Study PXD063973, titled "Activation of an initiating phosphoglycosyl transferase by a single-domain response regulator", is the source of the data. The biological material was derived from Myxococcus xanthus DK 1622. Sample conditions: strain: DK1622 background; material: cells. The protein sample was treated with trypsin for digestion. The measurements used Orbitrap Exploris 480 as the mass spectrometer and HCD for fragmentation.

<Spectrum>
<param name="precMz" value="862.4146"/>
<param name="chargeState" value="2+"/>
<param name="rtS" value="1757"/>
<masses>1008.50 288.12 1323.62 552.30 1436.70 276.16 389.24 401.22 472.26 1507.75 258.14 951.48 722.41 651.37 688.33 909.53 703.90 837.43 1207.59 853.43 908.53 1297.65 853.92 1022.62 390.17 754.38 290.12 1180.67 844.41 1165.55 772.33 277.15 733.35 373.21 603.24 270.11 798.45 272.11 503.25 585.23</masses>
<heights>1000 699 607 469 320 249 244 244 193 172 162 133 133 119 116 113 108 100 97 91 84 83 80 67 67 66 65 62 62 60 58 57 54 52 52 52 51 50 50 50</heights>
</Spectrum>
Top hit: SEALN[Ammonia-loss]AFGNDAVYIEK (likely)
Annotation:
y2 +EK: 276.16
y3 +I: 389.24
y4 +Y: 552.30
y5 +V: 651.37
y6 +A: 722.41
y7 +D: 837.43
y8 +N: 951.48
y9 +G: 1008.50
y12 +N[Ammonia-loss]AF: 1323.62
y13 +L: 1436.70
y14 +A: 1507.75
y14++: 754.38
b3 +SEA: 288.12
y2-H2O: 258.14
b3-H2O: 270.11
internal YI: 277.15